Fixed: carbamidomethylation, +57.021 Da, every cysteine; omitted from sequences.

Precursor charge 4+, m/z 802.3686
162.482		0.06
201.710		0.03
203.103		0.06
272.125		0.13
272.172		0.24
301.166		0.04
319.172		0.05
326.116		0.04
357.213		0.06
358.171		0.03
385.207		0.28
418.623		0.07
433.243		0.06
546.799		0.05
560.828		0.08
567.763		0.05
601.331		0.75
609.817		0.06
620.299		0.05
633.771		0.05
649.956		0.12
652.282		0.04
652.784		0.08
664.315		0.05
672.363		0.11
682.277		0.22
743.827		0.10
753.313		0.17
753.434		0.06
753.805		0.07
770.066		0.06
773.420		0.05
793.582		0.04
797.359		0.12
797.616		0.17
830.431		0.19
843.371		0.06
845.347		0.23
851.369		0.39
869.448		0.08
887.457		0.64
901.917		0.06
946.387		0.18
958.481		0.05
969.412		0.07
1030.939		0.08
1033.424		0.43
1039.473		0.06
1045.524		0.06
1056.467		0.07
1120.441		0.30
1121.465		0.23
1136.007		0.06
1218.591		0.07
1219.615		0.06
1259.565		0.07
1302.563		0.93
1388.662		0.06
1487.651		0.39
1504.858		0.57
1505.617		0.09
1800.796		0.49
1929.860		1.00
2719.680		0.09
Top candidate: DSKQEEKEDQCQPVVEMTSAGGTAPAAQSK
Confidence: 0.90
Next best: none
Elemental formula: C129H212N38O53S2
Calculated monoisotopic mass: 3205.4503 Da
Precursor error: -1.6 ppm
Intensity explained: 40%
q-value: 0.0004
Measured neutral mass: 3205.445 Da
Stretches of unproven order: D1-Q12, P13-V14, P25-A26, A27-K30
Peak labels: 433.243 -> y4 | 601.331 -> y6 | 301.166 -> y6^2 | 672.363 -> y7 | 773.420 -> y8 | 830.431 -> y9 | 887.457 -> y10 | 958.481 -> y11 | 1045.524 -> y12 | 1505.617 -> b12 | 753.313 -> b12^2 | 851.369 -> b14^2 | 1800.796 -> b15 | 1929.860 -> b16 | 1030.939 -> b17^2 | 869.448 -> y10-H2O | 1388.662 -> y15-H2O | 358.171 -> internal AAQS

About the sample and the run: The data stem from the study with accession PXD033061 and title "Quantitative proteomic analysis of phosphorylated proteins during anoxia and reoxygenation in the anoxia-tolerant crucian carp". Sample: Carassius carassius. Recorded for this sample: material: brain; extract: phosphopeptides (TiO2 enrichment). The digest was prepared with trypsin. Measured on Q Exactive.